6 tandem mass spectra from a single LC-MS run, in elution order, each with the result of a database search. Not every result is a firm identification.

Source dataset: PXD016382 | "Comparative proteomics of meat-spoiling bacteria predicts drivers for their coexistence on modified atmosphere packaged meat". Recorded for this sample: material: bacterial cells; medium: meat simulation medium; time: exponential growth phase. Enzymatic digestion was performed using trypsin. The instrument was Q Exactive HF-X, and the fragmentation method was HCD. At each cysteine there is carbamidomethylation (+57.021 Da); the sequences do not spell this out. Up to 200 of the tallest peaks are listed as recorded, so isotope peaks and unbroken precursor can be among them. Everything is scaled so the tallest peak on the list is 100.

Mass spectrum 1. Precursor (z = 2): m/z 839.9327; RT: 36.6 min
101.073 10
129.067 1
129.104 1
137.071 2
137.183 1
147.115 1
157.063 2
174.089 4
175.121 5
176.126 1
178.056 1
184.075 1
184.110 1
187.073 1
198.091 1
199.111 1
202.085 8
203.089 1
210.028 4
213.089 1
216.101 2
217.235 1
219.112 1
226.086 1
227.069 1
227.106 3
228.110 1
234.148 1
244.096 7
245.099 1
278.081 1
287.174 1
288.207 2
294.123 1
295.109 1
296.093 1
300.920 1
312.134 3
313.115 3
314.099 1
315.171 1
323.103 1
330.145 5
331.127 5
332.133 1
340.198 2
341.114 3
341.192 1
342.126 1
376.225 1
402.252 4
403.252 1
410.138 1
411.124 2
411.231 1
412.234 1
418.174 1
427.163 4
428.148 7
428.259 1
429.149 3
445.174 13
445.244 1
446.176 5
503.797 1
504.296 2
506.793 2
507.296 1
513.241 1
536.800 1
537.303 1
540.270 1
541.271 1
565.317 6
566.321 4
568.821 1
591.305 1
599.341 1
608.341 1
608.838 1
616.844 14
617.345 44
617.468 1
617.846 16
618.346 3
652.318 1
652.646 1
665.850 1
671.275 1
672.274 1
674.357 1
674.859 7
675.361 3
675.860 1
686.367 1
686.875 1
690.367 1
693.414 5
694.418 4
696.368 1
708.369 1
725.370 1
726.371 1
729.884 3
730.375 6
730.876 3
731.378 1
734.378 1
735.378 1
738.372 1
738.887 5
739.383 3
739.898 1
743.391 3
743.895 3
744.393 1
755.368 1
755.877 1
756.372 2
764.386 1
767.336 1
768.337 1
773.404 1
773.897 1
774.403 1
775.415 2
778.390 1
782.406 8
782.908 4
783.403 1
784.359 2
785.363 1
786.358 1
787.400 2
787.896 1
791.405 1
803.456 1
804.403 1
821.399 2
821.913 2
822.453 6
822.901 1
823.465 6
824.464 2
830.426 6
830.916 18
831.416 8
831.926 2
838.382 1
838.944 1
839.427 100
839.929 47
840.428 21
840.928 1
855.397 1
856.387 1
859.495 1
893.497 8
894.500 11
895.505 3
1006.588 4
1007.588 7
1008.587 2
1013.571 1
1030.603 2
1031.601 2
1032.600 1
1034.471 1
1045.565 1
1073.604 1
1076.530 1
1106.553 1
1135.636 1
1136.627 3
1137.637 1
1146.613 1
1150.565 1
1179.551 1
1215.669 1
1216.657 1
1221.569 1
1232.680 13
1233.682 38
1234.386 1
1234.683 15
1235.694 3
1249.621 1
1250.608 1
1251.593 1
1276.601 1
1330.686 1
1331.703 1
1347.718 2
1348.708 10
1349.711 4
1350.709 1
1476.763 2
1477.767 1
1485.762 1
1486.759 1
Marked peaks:
175.121 → y1
288.207 → y2
402.252 → y3
565.317 → y4
693.414 → y5
822.453 → y6
893.497 → y7
1006.588 → y8
503.797 → y8++
1135.636 → y9
1232.680 → y10
616.844 → y10++
1347.718 → y11
674.357 → y11++
202.085 → b2
330.145 → b3
445.174 → b4
671.275 → b6
784.359 → b7
855.397 → b8
1330.686 → y11-NH3
665.850 → y11-NH3++
184.075 → b2-H2O
312.134 → b3-H2O
313.115 → b3-NH3
427.163 → b4-H2O
428.148 → b4-NH3
767.336 → b7-NH3
174.089 → a2
331.127 → internal-SQD
411.231 → internal-PELA
101.073 → imm. Q
176.126 → y1 isotope
203.089 → b2 isotope
332.133 → internal-SQD isotope
403.252 → y3 isotope
429.149 → b4-NH3 isotope
446.176 → b4 isotope
504.296 → y8++ isotope
566.321 → y4 isotope
617.345 → y10++ isotope
617.846 → y10++ 2nd isotope
618.346 → y10++ 3rd isotope
672.274 → b6 isotope
674.859 → y11++ isotope
675.361 → y11++ 2nd isotope
675.860 → y11++ 3rd isotope
694.418 → y5 isotope
768.337 → b7-NH3 isotope
785.363 → b7 isotope
894.500 → y7 isotope
895.505 → y7 2nd isotope
1007.588 → y8 isotope
1008.587 → y8 2nd isotope
1233.682 → y10 isotope
1234.683 → y10 2nd isotope
1235.694 → y10 3rd isotope
Peptide call: NSQDPELAEKYNLR with an M+2 precursor
Est. probability: 99%
Cleavages seen: 12 of 13; From protein: Peptide deformylase (def, A0AAW8RAZ5); Protein's organism: Carnobacterium divergens

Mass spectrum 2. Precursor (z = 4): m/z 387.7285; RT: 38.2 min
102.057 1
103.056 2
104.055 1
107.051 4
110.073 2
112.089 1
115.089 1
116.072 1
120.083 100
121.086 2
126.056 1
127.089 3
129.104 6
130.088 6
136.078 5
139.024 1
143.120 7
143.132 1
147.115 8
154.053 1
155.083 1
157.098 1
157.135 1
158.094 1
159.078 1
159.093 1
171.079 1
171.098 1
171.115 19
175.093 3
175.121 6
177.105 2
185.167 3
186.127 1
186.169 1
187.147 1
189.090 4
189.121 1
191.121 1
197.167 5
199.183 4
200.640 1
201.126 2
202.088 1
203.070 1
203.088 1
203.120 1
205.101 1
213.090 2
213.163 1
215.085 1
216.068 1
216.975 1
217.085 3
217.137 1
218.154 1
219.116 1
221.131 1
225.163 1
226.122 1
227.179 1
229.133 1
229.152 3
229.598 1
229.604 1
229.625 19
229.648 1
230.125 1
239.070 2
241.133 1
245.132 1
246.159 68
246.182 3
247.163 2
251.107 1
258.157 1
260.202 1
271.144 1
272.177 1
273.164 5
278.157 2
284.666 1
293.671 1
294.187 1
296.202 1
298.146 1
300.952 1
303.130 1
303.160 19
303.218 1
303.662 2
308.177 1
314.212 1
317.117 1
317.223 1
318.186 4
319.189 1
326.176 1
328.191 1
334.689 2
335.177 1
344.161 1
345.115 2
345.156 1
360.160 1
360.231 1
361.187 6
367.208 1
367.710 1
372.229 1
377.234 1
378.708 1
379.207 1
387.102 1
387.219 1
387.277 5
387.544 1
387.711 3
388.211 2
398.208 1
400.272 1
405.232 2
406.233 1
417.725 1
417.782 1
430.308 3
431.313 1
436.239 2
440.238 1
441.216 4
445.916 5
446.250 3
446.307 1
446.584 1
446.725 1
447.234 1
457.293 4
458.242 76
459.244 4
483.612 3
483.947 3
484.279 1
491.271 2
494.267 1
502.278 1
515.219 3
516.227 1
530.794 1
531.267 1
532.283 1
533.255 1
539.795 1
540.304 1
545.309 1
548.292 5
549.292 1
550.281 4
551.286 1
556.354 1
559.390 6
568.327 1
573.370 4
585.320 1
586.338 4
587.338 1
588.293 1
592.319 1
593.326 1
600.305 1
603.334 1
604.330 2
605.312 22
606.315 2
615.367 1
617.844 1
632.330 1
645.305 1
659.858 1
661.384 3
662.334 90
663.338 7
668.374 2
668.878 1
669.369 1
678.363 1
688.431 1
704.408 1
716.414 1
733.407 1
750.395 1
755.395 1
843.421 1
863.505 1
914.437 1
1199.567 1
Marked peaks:
175.121 → y1
303.218 → y2
400.272 → y3
200.640 → y3++
457.293 → y4
229.152 → y4++
586.338 → y5
293.671 → y5++
733.407 → y6
367.208 → y6++
491.271 → y8++
539.795 → y9++
617.844 → y10++
668.374 → y11++
445.916 → y11+++
334.689 → y11++++
483.612 → y12+++
213.163 → b2
314.212 → b3
158.094 → y1-NH3
568.327 → y5-H2O
284.666 → y5-H2O++
530.794 → y9-H2O++
659.858 → y11-NH3++
296.202 → b3-H2O
185.167 → a2
102.057 → imm. E
112.089 → imm. R-NH3
120.083 → imm. F
121.086 → imm. F isotope
186.169 → a2 isotope
367.710 → y6++ isotope
446.250 → y11+++ isotope
446.584 → y11+++ 2nd isotope
483.947 → y12+++ isotope
484.279 → y12+++ 2nd isotope
587.338 → y5 isotope
668.878 → y11++ isotope
Peptide call: VITRPFTFEGPKR
Est. probability: 65%
Close rivals: something unlisted, probability 35%

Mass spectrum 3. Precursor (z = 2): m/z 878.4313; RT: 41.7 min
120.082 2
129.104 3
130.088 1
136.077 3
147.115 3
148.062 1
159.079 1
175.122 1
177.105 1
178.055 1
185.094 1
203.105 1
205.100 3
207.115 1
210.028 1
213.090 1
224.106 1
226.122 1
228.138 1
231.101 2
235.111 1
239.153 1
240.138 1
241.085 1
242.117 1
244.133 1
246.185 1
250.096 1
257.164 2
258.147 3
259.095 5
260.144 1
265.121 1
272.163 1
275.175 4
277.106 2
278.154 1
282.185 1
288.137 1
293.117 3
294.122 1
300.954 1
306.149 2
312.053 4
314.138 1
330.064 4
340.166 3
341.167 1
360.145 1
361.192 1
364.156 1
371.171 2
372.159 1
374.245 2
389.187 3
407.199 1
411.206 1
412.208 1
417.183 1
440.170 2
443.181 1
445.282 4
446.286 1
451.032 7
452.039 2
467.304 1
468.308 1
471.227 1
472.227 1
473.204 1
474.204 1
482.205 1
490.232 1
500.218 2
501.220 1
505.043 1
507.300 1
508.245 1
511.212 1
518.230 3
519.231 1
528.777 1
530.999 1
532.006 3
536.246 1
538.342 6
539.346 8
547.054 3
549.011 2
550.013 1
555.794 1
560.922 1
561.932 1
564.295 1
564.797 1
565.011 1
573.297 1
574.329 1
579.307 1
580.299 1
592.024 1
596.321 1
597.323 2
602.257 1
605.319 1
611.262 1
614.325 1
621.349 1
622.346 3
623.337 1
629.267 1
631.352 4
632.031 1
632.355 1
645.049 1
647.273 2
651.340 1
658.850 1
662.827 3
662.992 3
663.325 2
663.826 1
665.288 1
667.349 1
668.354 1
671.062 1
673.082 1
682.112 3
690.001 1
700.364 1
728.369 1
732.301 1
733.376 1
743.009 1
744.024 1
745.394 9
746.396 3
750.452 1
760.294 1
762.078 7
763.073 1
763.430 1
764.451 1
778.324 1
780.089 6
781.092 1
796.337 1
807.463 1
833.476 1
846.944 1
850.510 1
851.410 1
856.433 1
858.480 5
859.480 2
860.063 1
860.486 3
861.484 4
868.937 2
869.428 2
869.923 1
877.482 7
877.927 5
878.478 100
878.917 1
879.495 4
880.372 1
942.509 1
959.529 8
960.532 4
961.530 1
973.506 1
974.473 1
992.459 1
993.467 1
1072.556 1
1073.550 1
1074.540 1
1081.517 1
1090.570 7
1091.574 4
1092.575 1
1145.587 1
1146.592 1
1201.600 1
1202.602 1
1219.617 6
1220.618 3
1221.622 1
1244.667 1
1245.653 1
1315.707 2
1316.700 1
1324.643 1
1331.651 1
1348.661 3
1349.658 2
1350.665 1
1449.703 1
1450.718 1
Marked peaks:
147.115 → y1
275.175 → y2
374.245 → y3
445.282 → y4
574.329 → y5
631.352 → y6
745.394 → y7
858.480 → y8
959.529 → y9
1090.570 → y10
1219.617 → y11
1348.661 → y12
1449.703 → y13
205.100 → b2
306.149 → b3
407.199 → b4
536.246 → b5
665.288 → b6
796.337 → b7
129.104 → y1-H2O
130.088 → y1-NH3
257.164 → y2-H2O
258.147 → y2-NH3
614.325 → y6-NH3
728.369 → y7-NH3
942.509 → y9-NH3
1072.556 → y10-H2O
1073.550 → y10-NH3
1201.600 → y11-H2O
288.137 → b3-H2O
389.187 → b4-H2O
518.230 → b5-H2O
647.273 → b6-H2O
778.324 → b7-H2O
992.459 → b9-H2O
177.105 → a2
278.154 → a3
508.245 → a5
877.927 → p++
360.145 → internal-TEE
372.159 → internal-NGEA
120.082 → imm. F
446.286 → y4 isotope
519.231 → b5-H2O isotope
632.355 → y6 isotope
746.396 → y7 isotope
859.480 → y8 isotope
960.532 → y9 isotope
961.530 → y9 2nd isotope
993.467 → b9-H2O isotope
1091.574 → y10 isotope
1092.575 → y10 2nd isotope
1202.602 → y11-H2O isotope
1220.618 → y11 isotope
1221.622 → y11 2nd isotope
1349.658 → y12 isotope
1350.665 → y12 2nd isotope
1450.718 → y13 isotope
Peptide call: FGTTEEMTINGEAVQK with an M+1 precursor
Est. probability: 99%
Cleavages seen: 14 of 15; From protein: WxL domain-containing protein (CKN69_03075, A0A2R8A4H6); Protein's organism: Carnobacterium divergens

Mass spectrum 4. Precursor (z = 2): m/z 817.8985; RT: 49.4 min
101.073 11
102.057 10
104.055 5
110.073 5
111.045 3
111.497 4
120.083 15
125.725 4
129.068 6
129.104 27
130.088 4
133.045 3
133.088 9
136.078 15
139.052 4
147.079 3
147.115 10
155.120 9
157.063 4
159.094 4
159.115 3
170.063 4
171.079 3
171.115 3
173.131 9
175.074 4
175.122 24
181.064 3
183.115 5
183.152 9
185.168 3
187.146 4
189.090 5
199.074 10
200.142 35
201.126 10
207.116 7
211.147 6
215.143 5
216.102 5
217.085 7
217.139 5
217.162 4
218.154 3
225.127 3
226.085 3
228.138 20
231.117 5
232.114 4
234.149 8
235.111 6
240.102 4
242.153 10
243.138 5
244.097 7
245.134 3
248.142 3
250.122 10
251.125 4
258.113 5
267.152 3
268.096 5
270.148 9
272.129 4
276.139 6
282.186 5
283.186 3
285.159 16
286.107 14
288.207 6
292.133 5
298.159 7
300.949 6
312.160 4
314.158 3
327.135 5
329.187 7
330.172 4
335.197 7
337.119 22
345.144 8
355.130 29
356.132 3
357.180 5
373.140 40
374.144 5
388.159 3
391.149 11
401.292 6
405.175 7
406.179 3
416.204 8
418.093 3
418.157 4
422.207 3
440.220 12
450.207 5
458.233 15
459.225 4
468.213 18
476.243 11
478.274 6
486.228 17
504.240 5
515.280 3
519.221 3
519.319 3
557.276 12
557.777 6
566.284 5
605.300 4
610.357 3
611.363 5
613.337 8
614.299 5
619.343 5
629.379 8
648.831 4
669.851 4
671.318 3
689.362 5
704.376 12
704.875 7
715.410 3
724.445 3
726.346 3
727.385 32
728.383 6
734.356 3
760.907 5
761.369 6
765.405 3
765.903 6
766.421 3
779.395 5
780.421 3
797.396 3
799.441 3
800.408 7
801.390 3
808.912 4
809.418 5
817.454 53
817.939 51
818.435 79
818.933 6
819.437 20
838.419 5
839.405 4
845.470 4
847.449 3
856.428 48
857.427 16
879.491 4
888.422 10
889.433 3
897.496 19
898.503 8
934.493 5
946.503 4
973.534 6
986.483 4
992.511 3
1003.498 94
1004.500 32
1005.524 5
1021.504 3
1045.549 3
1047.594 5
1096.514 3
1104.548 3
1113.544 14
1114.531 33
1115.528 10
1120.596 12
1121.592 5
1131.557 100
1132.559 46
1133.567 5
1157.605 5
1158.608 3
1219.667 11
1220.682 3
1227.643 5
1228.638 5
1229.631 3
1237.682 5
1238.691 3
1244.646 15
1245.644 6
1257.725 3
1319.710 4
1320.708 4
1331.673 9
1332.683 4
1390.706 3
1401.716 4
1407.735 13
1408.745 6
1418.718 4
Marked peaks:
175.122 → y1
288.207 → y2
401.292 → y3
613.337 → y5
727.385 → y6
856.428 → y7
1003.498 → y8
1131.557 → y9
566.284 → y9++
1244.646 → y10
1331.673 → y11
1418.718 → y12
217.085 → b2
391.149 → b4
504.240 → b5
838.419 → y7-H2O
839.405 → y7-NH3
1113.544 → y9-H2O
1114.531 → y9-NH3
557.276 → y9-H2O++
199.074 → b2-H2O
286.107 → b3-H2O
373.140 → b4-H2O
486.228 → b5-H2O
102.057 → a1
189.090 → a2
476.243 → a5
147.079 → internal-SS-CO
157.063 → internal-SS-H2O
173.131 → internal-SI-CO
175.074 → internal-SS
183.115 → internal-SI-H2O
201.126 → internal-SI
216.102 → internal-EN-CO
226.085 → internal-EN-H2O
242.153 → internal-IQ
244.097 → internal-EN
248.142 → internal-QF-CO
276.139 → internal-QF
329.187 → internal-SIQ
101.073 → imm. Q
120.083 → imm. F
374.144 → b4-H2O isotope
557.777 → y9-H2O++ isotope
728.383 → y6 isotope
857.427 → y7 isotope
1004.500 → y8 isotope
1115.528 → y9-NH3 isotope
1132.559 → y9 isotope
1133.567 → y9 2nd isotope
1245.644 → y10 isotope
1332.683 → y11 isotope
Peptide call: ESSSIQFEND[-18.0106]DLLR
Est. probability: 45%
Close rivals: ESSSIQFENDD[-18.0106]LLR, probability 45%

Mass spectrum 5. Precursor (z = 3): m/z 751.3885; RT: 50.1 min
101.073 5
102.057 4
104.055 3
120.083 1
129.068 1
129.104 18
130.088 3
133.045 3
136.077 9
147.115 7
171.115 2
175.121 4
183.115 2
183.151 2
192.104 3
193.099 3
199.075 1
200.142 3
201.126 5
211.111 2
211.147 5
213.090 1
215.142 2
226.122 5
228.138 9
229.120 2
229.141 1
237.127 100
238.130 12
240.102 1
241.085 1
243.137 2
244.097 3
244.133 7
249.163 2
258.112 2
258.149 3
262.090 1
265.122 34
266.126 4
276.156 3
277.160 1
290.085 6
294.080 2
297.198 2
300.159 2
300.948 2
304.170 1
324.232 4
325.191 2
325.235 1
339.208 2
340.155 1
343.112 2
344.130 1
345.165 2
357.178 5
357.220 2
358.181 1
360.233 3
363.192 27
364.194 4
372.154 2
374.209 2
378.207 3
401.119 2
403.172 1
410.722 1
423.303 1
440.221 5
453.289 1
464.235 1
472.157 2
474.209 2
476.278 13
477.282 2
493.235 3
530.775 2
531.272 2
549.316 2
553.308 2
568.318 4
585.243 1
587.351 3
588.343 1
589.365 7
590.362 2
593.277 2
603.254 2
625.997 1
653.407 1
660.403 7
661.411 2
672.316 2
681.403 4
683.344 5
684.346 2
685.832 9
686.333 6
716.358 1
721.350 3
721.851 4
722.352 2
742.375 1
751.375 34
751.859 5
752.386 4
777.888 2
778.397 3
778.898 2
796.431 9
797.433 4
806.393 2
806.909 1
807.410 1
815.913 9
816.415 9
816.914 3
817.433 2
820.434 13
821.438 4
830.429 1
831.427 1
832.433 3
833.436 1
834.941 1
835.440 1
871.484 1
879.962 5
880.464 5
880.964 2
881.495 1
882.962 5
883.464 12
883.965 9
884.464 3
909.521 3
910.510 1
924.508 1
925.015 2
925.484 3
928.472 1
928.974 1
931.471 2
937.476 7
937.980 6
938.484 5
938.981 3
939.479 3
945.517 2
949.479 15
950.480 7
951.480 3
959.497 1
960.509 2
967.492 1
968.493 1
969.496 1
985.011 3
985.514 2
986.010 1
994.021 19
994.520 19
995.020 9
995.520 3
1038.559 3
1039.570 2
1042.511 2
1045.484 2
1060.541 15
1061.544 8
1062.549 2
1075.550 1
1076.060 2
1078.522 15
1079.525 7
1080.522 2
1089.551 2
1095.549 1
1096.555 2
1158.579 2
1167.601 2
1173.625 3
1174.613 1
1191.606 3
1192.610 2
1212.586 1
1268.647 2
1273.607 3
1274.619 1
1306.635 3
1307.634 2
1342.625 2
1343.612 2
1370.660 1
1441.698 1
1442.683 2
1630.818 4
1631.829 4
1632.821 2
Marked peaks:
147.115 → y1
276.156 → y2
363.192 → y3
476.278 → y4
589.365 → y5
660.403 → y6
820.434 → y7
410.722 → y7++
949.479 → y8
1078.522 → y9
1191.606 → y10
1306.635 → y11
1630.818 → y15
815.913 → y15++
879.962 → y16++
937.476 → y17++
994.021 → y18++
1075.550 → y19++
265.122 → b2
378.207 → b3
493.235 → b4
832.433 → b8
945.517 → b9
1060.541 → b10
530.775 → b10++
1173.625 → b11
716.358 → b13++
129.104 → y1-H2O
130.088 → y1-NH3
258.149 → y2-H2O
931.471 → y8-H2O
806.909 → y15-H2O++
985.011 → y18-H2O++
237.127 → a2
171.115 → internal-GI
183.115 → internal-IS-H2O
201.126 → internal-IS
215.142 → internal-IE-CO
228.138 → internal-GGI
229.120 → internal-ID
243.137 → internal-IE
244.133 → internal-DK
249.163 → internal-YI-CO
262.090 → internal-EC-CO
277.160 → internal-YI
290.085 → internal-EC
325.191 → internal-PGGI
345.165 → internal-CAL
357.220 → internal-IDK
440.221 → internal-PGGID
474.209 → internal-ECAL
553.308 → internal-PGGIDI
102.057 → imm. E
133.045 → imm. C(cam)
136.077 → imm. Y
229.141 → internal-GGI isotope
238.130 → a2 isotope
266.126 → b2 isotope
364.194 → y3 isotope
477.282 → y4 isotope
531.272 → b10++ isotope
661.411 → y6 isotope
807.410 → y15-H2O++ isotope
816.415 → y15++ isotope
816.914 → y15++ 2nd isotope
821.438 → y7 isotope
833.436 → b8 isotope
880.464 → y16++ isotope
880.964 → y16++ 2nd isotope
937.980 → y17++ isotope
938.484 → y17++ 2nd isotope
938.981 → y17++ 3rd isotope
950.480 → y8 isotope
951.480 → y8 2nd isotope
985.514 → y18-H2O++ isotope
986.010 → y18-H2O++ 2nd isotope
994.520 → y18++ isotope
995.020 → y18++ 2nd isotope
995.520 → y18++ 3rd isotope
1061.544 → b10 isotope
1062.549 → b10 2nd isotope
1076.060 → y19++ isotope
1079.525 → y9 isotope
1080.522 → y9 2nd isotope
1192.610 → y10 isotope
1307.634 → y11 isotope
1631.829 → y15 isotope
1632.821 → y15 2nd isotope
Peptide call: TYIDKPGGIDIEECALISEK with an M+1 precursor
Est. probability: 99%
Cleavages seen: 17 of 19; From protein: Ribosome maturation factor RimP (rimP, A0A2R7ZZR7); Protein's organism: Carnobacterium divergens

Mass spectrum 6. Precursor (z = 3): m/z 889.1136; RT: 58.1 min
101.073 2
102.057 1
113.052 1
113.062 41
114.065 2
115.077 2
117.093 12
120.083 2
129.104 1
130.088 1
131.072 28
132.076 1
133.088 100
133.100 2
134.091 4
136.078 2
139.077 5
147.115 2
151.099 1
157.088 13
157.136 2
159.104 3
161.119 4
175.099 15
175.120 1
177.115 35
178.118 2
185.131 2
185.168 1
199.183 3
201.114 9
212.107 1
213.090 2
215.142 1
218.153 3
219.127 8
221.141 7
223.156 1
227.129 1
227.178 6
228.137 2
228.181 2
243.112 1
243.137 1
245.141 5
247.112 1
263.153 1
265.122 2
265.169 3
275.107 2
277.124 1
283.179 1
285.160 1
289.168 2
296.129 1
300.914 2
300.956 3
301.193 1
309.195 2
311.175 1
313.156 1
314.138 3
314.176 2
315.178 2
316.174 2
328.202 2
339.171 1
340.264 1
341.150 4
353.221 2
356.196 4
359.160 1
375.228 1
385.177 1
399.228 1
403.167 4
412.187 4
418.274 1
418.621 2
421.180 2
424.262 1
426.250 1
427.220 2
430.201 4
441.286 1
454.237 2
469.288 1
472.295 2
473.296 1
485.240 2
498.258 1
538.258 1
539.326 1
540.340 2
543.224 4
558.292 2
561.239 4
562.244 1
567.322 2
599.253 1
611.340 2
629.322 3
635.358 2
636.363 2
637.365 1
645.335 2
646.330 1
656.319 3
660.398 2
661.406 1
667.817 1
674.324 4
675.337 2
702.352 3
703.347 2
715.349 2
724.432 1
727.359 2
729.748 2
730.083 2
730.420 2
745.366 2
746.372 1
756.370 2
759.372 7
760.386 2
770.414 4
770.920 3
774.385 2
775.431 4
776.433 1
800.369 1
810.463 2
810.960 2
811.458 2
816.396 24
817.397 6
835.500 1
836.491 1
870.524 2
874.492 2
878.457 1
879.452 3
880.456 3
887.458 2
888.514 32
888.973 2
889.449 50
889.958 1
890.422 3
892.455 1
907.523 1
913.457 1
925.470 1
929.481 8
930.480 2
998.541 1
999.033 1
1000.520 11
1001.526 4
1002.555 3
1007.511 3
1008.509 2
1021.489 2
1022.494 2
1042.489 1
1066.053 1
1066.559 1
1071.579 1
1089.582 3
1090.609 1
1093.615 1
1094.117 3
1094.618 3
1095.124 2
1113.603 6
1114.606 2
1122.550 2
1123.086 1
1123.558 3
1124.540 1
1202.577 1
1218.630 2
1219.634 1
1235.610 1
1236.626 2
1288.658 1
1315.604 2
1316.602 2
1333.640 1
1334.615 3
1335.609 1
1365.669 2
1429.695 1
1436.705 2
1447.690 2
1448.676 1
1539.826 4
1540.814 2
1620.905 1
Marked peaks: none
Peptide call: unknown